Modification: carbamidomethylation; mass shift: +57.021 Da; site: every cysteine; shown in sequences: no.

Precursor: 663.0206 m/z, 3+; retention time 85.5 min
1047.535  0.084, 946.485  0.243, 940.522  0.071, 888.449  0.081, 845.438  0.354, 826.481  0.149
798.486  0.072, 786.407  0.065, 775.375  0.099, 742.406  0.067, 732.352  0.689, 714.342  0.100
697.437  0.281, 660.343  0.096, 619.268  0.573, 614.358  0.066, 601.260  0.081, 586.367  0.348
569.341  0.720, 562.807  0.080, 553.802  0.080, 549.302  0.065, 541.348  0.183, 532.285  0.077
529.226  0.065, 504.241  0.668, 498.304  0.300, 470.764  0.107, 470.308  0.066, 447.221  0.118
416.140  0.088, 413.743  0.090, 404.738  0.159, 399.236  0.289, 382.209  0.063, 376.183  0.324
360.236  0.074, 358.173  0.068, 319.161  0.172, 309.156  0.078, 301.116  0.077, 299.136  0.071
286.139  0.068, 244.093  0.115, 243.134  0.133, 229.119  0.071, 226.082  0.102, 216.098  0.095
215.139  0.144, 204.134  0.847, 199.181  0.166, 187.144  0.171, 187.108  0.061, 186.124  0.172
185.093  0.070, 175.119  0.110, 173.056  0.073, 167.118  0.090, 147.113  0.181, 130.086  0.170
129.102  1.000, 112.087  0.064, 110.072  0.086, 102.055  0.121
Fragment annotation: 102.06: imm(E), 112.09: imm(R-NH3), 129.10: y1-H2O, 130.09: y1-NH3, 147.11: y1, 173.06: internal DG, 186.12: y2-H2O, 187.11: y2-NH3, 187.14: internal TI-CO, 204.13: y2, 215.14: internal TI, 216.10: internal NT, 226.08: internal EN-H2O, 229.12: internal EV, 243.13: internal IE, 244.09: internal EN, 286.14: internal IDG, 301.12: internal DGAG, 319.16: y3, 358.17: y4-H2O, 376.18: y4, 382.21: b3-NH3, 399.24: b3, 404.74: b7-H2O^2+, 413.74: b7^2+, 447.22: y5, 470.31: a4, 470.76: b8^2+, 498.30: b4, 504.24: y6, 541.35: a5, 562.81: b10-H2O^2+, 569.34: b5, 601.26: y7-H2O, 619.27: y7, 697.44: b6, 714.34: y8-H2O, 732.35: y8, 742.41: b13^2+, 786.41: y16-NH3^2+, 798.49: a7, 826.48: b7, 845.44: y9, 940.52: b8, 946.49: y10, 1047.54: y11
Peptide call: RIEVAKENTTIIDGAGDGK 0.99
Modified residues: none
Molecular formula: C83H143N25O31
Theoretical neutral mass: 1986.0382 Da
Precursor mass error: +0.9 ppm
Cleavages seen: 16 of 18
Source protein: Chaperonin GroEL (groEL, Q7WNS4)
Protein positions: 322-340
Protein's organism: Bordetella bronchiseptica
Precursor neutral mass: 1986.040 Da
Residues the ladder does not order: R1-E3

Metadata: Source species: Bordetella bronchiseptica. Recorded for this sample: material: cells; medium: Stainer-Scholte medium. The protein sample was treated with trypsin for digestion. For these measurements the instrument was Q Exactive.